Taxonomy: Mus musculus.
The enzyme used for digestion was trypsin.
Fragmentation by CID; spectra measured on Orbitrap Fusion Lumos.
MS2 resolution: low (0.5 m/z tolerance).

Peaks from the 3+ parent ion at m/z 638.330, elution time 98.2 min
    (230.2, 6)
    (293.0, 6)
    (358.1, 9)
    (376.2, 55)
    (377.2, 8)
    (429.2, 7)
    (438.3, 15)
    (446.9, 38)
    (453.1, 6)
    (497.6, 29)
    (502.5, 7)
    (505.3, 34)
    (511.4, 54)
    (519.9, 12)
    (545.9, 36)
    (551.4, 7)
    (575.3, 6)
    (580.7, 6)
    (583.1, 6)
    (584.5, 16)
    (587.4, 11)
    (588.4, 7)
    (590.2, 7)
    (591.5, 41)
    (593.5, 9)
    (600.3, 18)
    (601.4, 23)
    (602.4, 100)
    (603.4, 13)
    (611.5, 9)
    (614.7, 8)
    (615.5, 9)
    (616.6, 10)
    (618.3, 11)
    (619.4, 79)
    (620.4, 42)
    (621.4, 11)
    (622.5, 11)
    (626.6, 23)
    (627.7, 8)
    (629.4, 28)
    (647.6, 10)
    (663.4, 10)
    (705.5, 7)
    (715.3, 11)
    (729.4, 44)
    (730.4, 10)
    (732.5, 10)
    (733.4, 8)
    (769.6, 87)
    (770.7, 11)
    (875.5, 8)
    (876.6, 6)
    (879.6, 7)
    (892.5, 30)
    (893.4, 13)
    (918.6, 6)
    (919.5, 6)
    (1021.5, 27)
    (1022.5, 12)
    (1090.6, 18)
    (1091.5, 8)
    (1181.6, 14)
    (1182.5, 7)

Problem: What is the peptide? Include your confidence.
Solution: (+229.16)-SSPVEYEC(+57.02)INEK(+229.16)
Est. probability: 99%

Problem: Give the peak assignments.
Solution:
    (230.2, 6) n/a
    (293.0, 6) n/a
    (358.1, 9) n/a
    (376.2, 55) y1
    (377.2, 8) y1 iso1
    (429.2, 7) n/a
    (438.3, 15) n/a
    (446.9, 38) b6^2+
    (453.1, 6) n/a
    (497.6, 29) n/a
    (502.5, 7) n/a
    (505.3, 34) y2
    (511.4, 54) y6^2+ or b7^2+
    (519.9, 12) n/a
    (545.9, 36) n/a
    (551.4, 7) n/a
    (575.3, 6) n/a
    (580.7, 6) n/a
    (583.1, 6) n/a
    (584.5, 16) n/a
    (587.4, 11) n/a
    (588.4, 7) n/a
    (590.2, 7) n/a
    (591.5, 41) b8^2+
    (593.5, 9) n/a
    (600.3, 18) b4
    (601.4, 23) y3-H2O
    (602.4, 100) n/a
    (603.4, 13) n/a
    (611.5, 9) n/a
    (614.7, 8) n/a
    (615.5, 9) n/a
    (616.6, 10) n/a
    (618.3, 11) n/a
    (619.4, 79) y3
    (620.4, 42) y3 iso1
    (621.4, 11) n/a
    (622.5, 11) n/a
    (626.6, 23) n/a
    (627.7, 8) n/a
    (629.4, 28) n/a
    (647.6, 10) n/a
    (663.4, 10) n/a
    (705.5, 7) n/a
    (715.3, 11) n/a
    (729.4, 44) b5
    (730.4, 10) b5 iso1
    (732.5, 10) y4
    (733.4, 8) n/a
    (769.6, 87) b11^2+
    (770.7, 11) n/a
    (875.5, 8) y5-NH3
    (876.6, 6) n/a
    (879.6, 7) n/a
    (892.5, 30) y5 or b6
    (893.4, 13) n/a
    (918.6, 6) n/a
    (919.5, 6) n/a
    (1021.5, 27) y6 or b7
    (1022.5, 12) n/a
    (1090.6, 18) n/a
    (1091.5, 8) n/a
    (1181.6, 14) b8
    (1182.5, 7) b8 iso1

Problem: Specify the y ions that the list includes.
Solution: y1, y2, y3 and y4.

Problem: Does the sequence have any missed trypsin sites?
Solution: There are none.